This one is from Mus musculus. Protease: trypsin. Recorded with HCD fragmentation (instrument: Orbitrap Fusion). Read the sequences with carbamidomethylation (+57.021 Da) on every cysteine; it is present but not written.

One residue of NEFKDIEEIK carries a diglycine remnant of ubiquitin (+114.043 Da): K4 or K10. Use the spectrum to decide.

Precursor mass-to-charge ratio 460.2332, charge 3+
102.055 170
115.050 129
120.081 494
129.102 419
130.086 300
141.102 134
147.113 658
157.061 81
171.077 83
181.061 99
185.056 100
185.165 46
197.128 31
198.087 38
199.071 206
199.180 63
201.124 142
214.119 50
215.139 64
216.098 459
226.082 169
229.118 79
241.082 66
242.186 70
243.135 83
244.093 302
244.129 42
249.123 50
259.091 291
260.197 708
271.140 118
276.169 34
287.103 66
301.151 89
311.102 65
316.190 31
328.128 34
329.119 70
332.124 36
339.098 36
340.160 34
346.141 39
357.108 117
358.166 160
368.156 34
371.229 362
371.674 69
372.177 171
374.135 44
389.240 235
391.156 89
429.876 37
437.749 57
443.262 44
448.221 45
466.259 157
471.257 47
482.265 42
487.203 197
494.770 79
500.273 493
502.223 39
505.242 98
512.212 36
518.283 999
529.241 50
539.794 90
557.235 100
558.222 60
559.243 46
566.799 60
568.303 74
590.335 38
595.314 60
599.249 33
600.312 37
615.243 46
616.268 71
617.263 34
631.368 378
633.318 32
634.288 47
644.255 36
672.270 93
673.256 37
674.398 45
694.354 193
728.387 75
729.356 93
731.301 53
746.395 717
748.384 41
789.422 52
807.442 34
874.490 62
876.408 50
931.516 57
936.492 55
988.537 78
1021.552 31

K4, not K10, is consistent with y2 at 260.197, y4 at 518.283 and y6 at 746.395. The modification sits at K4, so the peptide is NEFK[GG]DIEEIK.

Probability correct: 0.99
Assignments: y1 = 147.113, y2 = 260.197, y3 = 389.240, y4 = 518.283, y5 = 631.368, y5 2+ = 316.190, y6 = 746.395, y7 = 988.537, y7 2+ = 494.770, y8 2+ = 568.303, b2 = 244.093, y1-H2O = 129.102, y1-NH3 = 130.086, y2-H2O = 242.186, y3-H2O = 371.229, y4-H2O = 500.273, y6-H2O = 728.387, b2-H2O = 226.082, b3-NH3 = 374.135, b4-NH3 = 616.268, b5-NH3 = 731.301, a2 = 216.098, int. DI-CO = 201.124, int. IE-CO = 215.139, int. DI = 229.118, int. EE-H2O = 241.082, int. IE = 243.135, int. EE = 259.091, int. IEE = 372.177, int. K[GG]DI = 471.257, int. DIEE = 487.203, int. FK[GG]D = 505.242, int. EFK[GG]D = 634.288, imm(E) = 102.055, imm(F) = 120.081